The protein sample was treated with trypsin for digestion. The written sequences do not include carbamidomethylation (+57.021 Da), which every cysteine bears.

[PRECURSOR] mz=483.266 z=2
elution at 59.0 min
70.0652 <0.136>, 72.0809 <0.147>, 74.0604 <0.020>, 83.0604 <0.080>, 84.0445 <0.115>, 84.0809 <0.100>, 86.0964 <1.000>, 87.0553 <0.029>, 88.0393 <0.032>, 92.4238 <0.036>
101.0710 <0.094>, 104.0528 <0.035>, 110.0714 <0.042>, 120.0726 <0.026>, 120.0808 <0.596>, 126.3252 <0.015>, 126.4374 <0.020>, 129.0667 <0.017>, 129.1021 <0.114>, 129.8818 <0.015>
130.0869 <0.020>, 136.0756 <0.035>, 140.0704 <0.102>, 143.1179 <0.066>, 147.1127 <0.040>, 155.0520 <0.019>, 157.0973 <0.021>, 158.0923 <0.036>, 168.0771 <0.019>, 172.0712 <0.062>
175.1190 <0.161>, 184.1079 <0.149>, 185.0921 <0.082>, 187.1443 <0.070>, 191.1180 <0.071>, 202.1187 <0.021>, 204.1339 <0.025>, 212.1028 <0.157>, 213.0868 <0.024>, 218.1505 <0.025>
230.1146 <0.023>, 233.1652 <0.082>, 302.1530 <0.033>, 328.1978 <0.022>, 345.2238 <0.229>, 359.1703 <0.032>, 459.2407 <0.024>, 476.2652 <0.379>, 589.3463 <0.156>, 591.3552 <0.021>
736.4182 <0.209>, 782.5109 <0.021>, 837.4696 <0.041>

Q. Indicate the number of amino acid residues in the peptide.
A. Length: 8 residues.

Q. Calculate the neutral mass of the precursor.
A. 964.517 Da [(m/z − 1.00728) × 2].

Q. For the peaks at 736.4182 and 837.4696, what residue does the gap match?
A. The difference is 101.0514, which corresponds to threonine (T), residue mass 101.0477.

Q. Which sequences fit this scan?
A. QTFIMGLR
Probability correct: 99%

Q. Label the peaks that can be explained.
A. Imm-T = 74.0604 | Imm-Q-NH3 = 84.0445 | Imm-L/I = 86.0964 | a1 = 101.0710 | Imm-M = 104.0528 | Imm-F = 120.0808 | y1-NH3 = 158.0923 | y1 = 175.1190 | a2 = 202.1187 | b2-H2O = 212.1028 | b2-NH3 = 213.0868 | b2 = 230.1146 | internal IMG = 302.1530 | y3-NH3 = 328.1978 | y3 = 345.2238 | b3-H2O = 359.1703 | y4-NH3 = 459.2407 | y4 = 476.2652 | y5 = 589.3463 | y6 = 736.4182 | y7 = 837.4696

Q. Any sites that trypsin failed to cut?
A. None.

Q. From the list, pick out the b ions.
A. b2.

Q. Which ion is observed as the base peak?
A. Ion: Imm-L/I. m/z: 86.0964. Corresponds to the immonium ion of leucine or isoleucine.

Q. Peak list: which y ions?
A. y1, y3, y4, y5, y6 and y7.